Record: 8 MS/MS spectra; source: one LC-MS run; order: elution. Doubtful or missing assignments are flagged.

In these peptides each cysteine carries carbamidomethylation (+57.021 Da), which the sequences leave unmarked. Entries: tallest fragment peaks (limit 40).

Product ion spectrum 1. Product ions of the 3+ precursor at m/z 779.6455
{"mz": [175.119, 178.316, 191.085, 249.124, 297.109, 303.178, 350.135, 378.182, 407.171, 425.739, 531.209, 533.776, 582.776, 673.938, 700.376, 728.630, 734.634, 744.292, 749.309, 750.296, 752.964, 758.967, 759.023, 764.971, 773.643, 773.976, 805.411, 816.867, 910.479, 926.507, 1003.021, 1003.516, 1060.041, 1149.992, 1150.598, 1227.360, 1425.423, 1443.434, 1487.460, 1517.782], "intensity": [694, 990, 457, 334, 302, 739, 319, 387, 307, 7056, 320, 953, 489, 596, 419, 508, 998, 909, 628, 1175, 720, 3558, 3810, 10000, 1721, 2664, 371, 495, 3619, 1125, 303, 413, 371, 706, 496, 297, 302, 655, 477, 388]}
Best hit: unknown

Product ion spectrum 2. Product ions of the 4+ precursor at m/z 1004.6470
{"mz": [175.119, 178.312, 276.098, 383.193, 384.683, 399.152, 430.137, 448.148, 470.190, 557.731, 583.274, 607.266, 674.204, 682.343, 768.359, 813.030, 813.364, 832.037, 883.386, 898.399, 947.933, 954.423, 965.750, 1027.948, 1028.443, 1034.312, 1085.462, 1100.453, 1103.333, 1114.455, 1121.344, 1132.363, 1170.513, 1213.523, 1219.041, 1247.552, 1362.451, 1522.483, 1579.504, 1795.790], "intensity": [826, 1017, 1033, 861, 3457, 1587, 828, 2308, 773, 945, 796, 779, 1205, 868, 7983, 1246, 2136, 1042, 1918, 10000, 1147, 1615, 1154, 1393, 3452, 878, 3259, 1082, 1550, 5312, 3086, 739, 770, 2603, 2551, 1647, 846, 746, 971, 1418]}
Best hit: GDGW(diox)HCECSPGSCGPGLDCVPEGDALVCADPCQAHR 35%
Fragment assignments: 175.12 -> y1+ | 768.36 -> y6+ | 384.68 -> y6++ | 883.39 -> y7+ | 954.42 -> y8+ | 1114.46 -> y9+ | 557.73 -> y9++ | 1213.52 -> y10+ | 607.27 -> y10++ | 1795.79 -> y16+ | 898.40 -> y16++ | 947.93 -> y17++ | 1027.95 -> y18++ | 1085.46 -> y19++ | 1170.51 -> y21++ | 1219.04 -> y22++ | 813.03 -> y22+++ | 1247.55 -> y23++ | 832.04 -> y23+++ | 965.75 -> y27+++ | 448.15 -> b4+ | 1034.31 -> b8+ | 1121.34 -> b9+ | 1362.45 -> b12+ | 1522.48 -> b13+ | 1579.50 -> b14+ | 430.14 -> b4-H2O+ | 1103.33 -> b9-H2O+ | 276.10 -> internal-GW(diox) | 383.19 -> internal-PGLD | 399.15 -> internal-PEGD | 470.19 -> internal-PEGDA | 583.27 -> internal-PEGDAL | 813.36 -> y22+++ isotope

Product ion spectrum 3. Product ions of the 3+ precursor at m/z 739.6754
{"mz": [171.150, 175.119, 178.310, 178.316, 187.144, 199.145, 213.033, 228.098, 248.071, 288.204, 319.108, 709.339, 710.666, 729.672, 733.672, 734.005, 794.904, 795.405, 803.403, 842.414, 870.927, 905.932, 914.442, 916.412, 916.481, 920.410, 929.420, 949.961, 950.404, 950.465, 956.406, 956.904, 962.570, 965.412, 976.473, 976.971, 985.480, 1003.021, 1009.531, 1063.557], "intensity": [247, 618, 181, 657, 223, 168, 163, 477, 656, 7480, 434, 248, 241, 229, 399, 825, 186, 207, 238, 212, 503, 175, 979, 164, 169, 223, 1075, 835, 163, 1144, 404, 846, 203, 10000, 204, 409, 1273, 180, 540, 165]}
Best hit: no peptide assigned

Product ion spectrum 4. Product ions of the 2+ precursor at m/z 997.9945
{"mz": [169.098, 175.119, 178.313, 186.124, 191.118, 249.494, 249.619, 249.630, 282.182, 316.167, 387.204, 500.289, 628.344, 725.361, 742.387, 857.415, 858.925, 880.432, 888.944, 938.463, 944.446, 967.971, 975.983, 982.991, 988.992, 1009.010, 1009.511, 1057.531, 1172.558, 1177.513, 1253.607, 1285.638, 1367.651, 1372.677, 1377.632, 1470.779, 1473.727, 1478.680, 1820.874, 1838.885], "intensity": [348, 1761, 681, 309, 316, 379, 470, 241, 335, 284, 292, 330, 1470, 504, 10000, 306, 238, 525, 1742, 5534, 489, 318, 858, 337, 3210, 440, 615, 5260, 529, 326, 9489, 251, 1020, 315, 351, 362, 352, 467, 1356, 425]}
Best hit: none found

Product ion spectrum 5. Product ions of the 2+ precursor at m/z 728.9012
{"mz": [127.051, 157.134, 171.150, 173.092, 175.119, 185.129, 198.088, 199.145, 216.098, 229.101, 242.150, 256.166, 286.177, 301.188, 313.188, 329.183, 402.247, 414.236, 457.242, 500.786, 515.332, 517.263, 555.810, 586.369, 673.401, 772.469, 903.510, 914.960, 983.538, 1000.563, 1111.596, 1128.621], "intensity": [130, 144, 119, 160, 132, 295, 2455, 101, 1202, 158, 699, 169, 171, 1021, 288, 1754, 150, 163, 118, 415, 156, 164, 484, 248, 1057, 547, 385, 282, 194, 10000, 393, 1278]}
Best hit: (carb)-TALQPMVSALNIR 90%
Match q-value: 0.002
Protein's organism: Homo sapiens
Fragment assignments: 175.12 -> y1+ | 402.25 -> y3+ | 515.33 -> y4+ | 586.37 -> y5+ | 673.40 -> y6+ | 772.47 -> y7+ | 903.51 -> y8+ | 1000.56 -> y9+ | 500.79 -> y9++ | 1128.62 -> y10+ | 216.10 -> b2+ | 329.18 -> b3+ | 457.24 -> b4+ | 983.54 -> y9-NH3+ | 1111.60 -> y10-NH3+ | 555.81 -> y10-H2O++ | 198.09 -> b2-H2O+ | 301.19 -> a3+ | 157.13 -> internal-AL-CO | 185.13 -> internal-AL | 229.10 -> internal-PM | 242.15 -> internal-LQ | 313.19 -> internal-ALQ

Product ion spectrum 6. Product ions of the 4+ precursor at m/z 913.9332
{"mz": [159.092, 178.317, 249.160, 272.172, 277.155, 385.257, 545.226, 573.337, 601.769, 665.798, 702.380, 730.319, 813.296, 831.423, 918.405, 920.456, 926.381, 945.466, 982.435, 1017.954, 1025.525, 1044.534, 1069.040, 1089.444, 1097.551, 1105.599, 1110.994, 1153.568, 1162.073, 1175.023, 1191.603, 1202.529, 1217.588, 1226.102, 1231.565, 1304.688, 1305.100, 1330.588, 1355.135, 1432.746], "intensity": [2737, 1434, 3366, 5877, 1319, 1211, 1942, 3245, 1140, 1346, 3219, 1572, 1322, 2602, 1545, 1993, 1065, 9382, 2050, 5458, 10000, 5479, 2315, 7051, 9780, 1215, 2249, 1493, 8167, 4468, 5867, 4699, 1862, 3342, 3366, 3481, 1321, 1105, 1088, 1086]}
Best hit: no reliable match

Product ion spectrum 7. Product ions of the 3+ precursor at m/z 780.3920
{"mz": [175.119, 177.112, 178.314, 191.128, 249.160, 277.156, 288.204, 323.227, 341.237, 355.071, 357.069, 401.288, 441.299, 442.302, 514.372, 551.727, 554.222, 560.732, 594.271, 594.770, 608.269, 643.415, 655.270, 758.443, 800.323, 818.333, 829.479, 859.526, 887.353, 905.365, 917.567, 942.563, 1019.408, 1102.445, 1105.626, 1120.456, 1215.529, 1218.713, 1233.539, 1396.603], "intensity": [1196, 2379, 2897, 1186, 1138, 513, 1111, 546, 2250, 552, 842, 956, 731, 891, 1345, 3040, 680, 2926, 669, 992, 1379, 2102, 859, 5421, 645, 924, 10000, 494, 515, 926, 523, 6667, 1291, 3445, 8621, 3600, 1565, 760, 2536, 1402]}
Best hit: N(deam)ETHATYSNTLYLADEIIIR isolated at M+1 90%
Protein's organism: Homo sapiens
Fragment assignments: 175.12 -> y1+ | 288.20 -> y2+ | 401.29 -> y3+ | 514.37 -> y4+ | 643.42 -> y5+ | 758.44 -> y6+ | 829.48 -> y7+ | 942.56 -> y8+ | 1105.63 -> y9+ | 1218.71 -> y10+ | 554.22 -> b5+ | 655.27 -> b6+ | 818.33 -> b7+ | 905.37 -> b8+ | 1019.41 -> b9+ | 1120.46 -> b10+ | 560.73 -> b10++ | 1233.54 -> b11+ | 1396.60 -> b12+ | 800.32 -> b7-H2O+ | 887.35 -> b8-H2O+ | 1102.45 -> b10-H2O+ | 551.73 -> b10-H2O++ | 1215.53 -> b11-H2O+ | 608.27 -> b11-H2O++ | 249.16 -> internal-LY-CO | 277.16 -> internal-LY

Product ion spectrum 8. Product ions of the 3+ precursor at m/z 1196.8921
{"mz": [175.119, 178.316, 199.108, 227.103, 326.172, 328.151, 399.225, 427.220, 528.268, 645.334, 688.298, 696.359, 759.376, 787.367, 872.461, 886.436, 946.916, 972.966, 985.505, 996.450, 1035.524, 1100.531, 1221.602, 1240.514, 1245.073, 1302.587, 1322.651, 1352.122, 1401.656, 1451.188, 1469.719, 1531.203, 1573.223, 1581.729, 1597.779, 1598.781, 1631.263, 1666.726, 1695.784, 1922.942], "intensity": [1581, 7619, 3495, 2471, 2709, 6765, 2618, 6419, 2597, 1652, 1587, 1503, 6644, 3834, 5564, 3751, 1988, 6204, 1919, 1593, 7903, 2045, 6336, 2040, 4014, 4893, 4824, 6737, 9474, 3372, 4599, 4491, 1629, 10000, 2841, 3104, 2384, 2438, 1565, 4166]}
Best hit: TPEVTCVVVDVSQDDPEVQFTWYINNEQVR plus a sodium ion in place of a proton (+21.982 Da), site not determined 90%
Fragment assignments: 175.12 -> y1+ | 645.33 -> y5+ | 759.38 -> y6+ | 872.46 -> y7+ | 1035.52 -> y8+ | 1221.60 -> y9+ | 1322.65 -> y10+ | 1469.72 -> y11+ | 1597.78 -> y12+ | 1922.94 -> y15+ | 1245.07 -> y20++ | 1302.59 -> y21++ | 1352.12 -> y22++ | 1401.66 -> y23++ | 1451.19 -> y24++ | 1531.20 -> y25++ | 1581.73 -> y26++ | 1631.26 -> y27++ | 1695.78 -> y28++ | 199.11 -> b2+ | 328.15 -> b3+ | 427.22 -> b4+ | 528.27 -> b5+ | 688.30 -> b6+ | 787.37 -> b7+ | 886.44 -> b8+ | 985.51 -> b9+ | 1100.53 -> b10+ | 1666.73 -> b15+ | 1573.22 -> y26-NH3++ | 399.23 -> a4+ | 227.10 -> internal-PE | 326.17 -> internal-PEV | 1598.78 -> y12+ isotope

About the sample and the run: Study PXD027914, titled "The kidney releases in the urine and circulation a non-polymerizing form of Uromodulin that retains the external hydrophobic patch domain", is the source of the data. Organism: Homo sapiens. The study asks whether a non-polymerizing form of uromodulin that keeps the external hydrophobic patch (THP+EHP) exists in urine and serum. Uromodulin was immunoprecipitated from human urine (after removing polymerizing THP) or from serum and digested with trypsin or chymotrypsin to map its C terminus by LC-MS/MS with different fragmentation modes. Recorded for this sample: method: Orbitrap Fusion Lumos, trypsin digest, EThcD. Digestion enzyme: trypsin. Method used for fragmentation: HCD.